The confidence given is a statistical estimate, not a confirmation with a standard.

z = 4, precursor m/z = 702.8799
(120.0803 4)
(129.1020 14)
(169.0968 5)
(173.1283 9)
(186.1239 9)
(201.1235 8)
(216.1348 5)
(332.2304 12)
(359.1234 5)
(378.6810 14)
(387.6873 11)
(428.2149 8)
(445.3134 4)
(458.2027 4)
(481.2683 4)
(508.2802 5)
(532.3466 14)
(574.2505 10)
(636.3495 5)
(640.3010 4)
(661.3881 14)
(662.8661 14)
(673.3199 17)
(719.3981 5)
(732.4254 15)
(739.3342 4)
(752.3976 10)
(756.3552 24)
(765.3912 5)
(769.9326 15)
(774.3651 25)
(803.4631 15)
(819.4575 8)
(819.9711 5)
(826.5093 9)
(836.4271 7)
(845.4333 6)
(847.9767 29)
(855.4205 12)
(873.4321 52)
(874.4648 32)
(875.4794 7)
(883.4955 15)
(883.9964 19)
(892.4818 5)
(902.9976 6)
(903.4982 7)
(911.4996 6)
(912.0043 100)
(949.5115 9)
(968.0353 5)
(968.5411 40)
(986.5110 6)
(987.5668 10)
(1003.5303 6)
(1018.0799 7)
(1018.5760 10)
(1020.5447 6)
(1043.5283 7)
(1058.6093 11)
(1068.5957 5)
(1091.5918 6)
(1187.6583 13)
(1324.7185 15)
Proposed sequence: SKDDQVTVIGAGVTLHEALAAAESLK(cam)K
ID confidence: 0.75
Not ruled out: another sequence or form, 0.25
Measured neutral mass: 2807.490 Da
What each peak is:
332.2304  y2
445.3134  y3
532.3466  y4
661.3881  y5
732.4254  y6
803.4631  y7
987.5668  y9
1058.6093  y10
1187.6583  y11
1324.7185  y12
662.8661  y12^2+
719.3981  y13^2+
769.9326  y14^2+
819.4575  y15^2+
847.9767  y16^2+
883.4955  y17^2+
912.0043  y18^2+
968.5411  y19^2+
1018.0799  y20^2+
1068.5957  y21^2+
216.1348  b2
574.2505  b5
673.3199  b6
774.3651  b7
387.6873  b7^2+
873.4321  b8
986.5110  b9
1043.5283  b10
1003.5303  b20^2+
129.1020  y1-H2O
902.9976  y18-H2O^2+
903.4982  y18-NH3^2+
756.3552  b7-H2O
378.6810  b7-H2O^2+
855.4205  b8-H2O
428.2149  b8-H2O^2+
845.4333  a8
173.1283  VT-CO internal
201.1235  VT internal
883.9964  y17^2+ isotope
1018.5760  y20^2+ isotope

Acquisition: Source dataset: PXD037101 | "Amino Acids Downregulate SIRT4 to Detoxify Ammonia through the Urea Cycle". Sample origin: Mus musculus. Conditions of this sample: material: liver; extract: carbamyl-lysine peptide immunoenrichment. Protease used: trypsin. How were the spectra acquired? On Orbitrap Fusion Lumos, using HCD.